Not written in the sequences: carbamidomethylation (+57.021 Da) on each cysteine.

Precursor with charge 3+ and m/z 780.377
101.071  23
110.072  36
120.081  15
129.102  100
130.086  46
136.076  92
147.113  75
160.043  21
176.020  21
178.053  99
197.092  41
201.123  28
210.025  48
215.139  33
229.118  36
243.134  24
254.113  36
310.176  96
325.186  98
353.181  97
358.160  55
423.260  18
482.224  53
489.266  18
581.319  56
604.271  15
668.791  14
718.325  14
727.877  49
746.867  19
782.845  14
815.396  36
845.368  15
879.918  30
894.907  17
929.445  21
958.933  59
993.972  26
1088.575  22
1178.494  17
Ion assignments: {"Q immonium": 101.071, "H immonium": 110.072, "y1-H2O": 129.102, "y1-NH3": 130.086, "Y immonium": 136.076, "y1": 147.113, "b2": 197.092, "int(VE-CO)": 201.123, "int(VE)": 229.118, "b3": 254.113, "y2": 310.176, "a4": 325.186, "b4": 353.181, "int(EVE)": 358.160, "y3": 423.260, "b5": 482.224, "y9 2+": 581.319, "y12 2+": 746.867, "y13 2+": 815.396, "b15 2+": 845.368, "y14 2+": 879.918, "b16 2+": 894.907, "y15 2+": 929.445, "b17 2+": 958.933, "y16 2+": 993.972, "b11": 1178.494}
Peptide call: VN(-17.03)GVEVEHSDEPREEVQIYK
Estimated confidence: 75%
Alternatives: n/a

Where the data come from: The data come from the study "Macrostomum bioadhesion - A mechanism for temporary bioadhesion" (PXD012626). Sample: Macrostomum lignano. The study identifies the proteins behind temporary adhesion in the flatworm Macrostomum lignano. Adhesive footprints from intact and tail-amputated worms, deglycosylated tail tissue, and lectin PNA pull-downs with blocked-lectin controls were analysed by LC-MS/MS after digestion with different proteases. Sample conditions: strain: DV1; material: adhesive footprints. Digestion was done with trypsin. Instrument = Q Exactive; fragmentation = HCD.